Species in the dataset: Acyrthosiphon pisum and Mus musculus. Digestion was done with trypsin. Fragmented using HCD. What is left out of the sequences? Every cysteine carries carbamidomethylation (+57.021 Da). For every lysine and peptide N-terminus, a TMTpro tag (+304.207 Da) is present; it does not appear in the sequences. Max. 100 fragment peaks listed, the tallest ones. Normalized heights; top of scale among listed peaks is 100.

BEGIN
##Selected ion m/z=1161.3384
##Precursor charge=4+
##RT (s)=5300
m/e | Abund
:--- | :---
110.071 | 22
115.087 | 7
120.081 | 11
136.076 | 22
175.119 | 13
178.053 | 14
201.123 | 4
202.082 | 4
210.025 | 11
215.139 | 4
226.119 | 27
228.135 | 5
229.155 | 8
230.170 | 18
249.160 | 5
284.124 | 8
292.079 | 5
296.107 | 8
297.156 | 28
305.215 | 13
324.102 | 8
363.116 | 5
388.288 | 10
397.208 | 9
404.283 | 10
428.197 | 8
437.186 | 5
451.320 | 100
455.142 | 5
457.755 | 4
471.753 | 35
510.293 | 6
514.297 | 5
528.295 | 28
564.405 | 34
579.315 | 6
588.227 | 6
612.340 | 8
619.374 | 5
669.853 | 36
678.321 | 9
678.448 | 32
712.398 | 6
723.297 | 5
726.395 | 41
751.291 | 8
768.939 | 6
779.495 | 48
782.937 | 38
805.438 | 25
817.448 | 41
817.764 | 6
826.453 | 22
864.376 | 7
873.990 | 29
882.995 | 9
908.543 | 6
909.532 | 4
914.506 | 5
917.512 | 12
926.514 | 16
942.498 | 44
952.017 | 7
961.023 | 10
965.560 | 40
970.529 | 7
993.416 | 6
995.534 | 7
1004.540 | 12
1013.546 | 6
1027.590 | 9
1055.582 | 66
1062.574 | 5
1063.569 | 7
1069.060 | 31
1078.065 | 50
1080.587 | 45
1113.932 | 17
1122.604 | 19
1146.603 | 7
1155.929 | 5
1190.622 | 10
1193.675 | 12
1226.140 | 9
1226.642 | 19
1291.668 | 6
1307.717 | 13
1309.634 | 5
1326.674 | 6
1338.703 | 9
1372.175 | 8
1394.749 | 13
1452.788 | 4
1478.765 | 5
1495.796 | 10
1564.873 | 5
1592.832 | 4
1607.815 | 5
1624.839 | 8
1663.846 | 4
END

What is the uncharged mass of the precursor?
The m/z less the proton mass (1.00728), all multiplied by 4, is 4641.324 Da.

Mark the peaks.
451.320,y1
564.405,y2
678.448,y3
779.495,y4
908.543,y5
965.560,y6
1080.587,y7
1193.675,y8
1307.717,y9
1394.749,y10
1495.796,y11
1624.839,y12
404.283,b1
619.374,b3
805.438,b5
942.498,b6
471.753,b6++
1055.582,b7
528.295,b7++
612.340,b9++
1338.703,b10
669.853,b10++
726.395,b11++
1564.873,b12
782.937,b12++
826.453,b13++
882.995,b14++
926.514,b15++
1013.546,b17++
1078.065,b18++
1190.622,b20++
1226.140,b21++
1291.668,b22++
1062.574,y7-H2O
1063.569,y7-NH3
1478.765,y11-NH3
1607.815,y12-NH3
817.448,b13-H2O++
873.990,b14-H2O++
917.512,b15-H2O++
961.023,b16-H2O++
1004.540,b17-H2O++
1069.060,b18-H2O++
914.506,a6
1027.590,a7
201.123,int(LS)
202.082,int(SN)
226.119,int(PQ)
228.135,int(NL)
284.124,int(PAD)
292.079,int(MC)
296.107,int(CY-CO)
297.156,int(PQA)
324.102,int(CY)
363.116,int(AMC)
397.208,int(LPAD)
428.197,int(PQAM)
437.186,int(CYI)
455.142,int(MCY)
510.293,int(PADLL)
588.227,int(PQAMC)
751.291,int(PQAMCY)
110.071,imm H
136.076,imm Y
305.215,intact tag
1226.642,b21++ isotope

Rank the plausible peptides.
1. VTNGEHLPADLLSLSSSEPQAMCYIETSNLDGETNLK | high

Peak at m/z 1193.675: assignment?
At m/z 1193.675 the ion is y8, which denotes the last 8 residues (LDGETNLK), charge 1+.

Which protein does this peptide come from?
Phospholipid-transporting ATPase IA (Atp8a1, P70704, Mus musculus), residues 159 to 195.

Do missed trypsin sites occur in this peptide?
No missed cleavages.